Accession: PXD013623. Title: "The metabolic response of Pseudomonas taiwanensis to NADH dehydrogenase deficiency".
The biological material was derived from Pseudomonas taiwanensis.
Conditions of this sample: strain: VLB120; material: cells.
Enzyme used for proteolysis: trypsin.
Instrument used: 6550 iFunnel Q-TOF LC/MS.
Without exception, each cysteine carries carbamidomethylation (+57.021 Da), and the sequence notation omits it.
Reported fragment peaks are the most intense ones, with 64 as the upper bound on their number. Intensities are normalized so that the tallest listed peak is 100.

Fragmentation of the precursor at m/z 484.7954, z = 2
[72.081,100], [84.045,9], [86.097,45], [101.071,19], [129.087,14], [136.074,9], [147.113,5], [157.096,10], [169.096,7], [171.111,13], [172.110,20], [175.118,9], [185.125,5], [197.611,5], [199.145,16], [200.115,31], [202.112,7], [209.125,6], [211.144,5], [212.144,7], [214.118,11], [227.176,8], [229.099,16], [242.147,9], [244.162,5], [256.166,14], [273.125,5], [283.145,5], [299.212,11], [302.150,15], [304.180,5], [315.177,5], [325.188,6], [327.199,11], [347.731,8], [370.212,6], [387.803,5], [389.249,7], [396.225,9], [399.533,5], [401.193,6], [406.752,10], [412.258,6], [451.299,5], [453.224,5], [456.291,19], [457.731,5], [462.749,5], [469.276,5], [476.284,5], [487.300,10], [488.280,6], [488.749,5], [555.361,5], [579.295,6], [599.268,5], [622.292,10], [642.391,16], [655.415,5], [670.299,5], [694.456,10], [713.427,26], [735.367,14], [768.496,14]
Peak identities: 72.081 = imm V | 86.097 = imm L/I | 157.096 = b2 | 175.118 = y1 | 256.166 = b3 | 327.199 = b4 | 396.225 = b5-H2O | 406.752 = y8 2+ | 456.291 = y4 | 476.284 = precursor-NH3 2+ | 555.361 = y5 | 642.391 = y6 | 713.427 = y7
Best match: VGVASVPALR 99%
Elemental formula: C43H77N13O12 | Calculated mass: 967.5815 Da | Backbone bonds with an ion: 6 of 9 | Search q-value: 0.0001 | Protein: FAD-binding oxidoreductase (HU747_17820, A0ABR6VBB9) | Protein positions: 761-770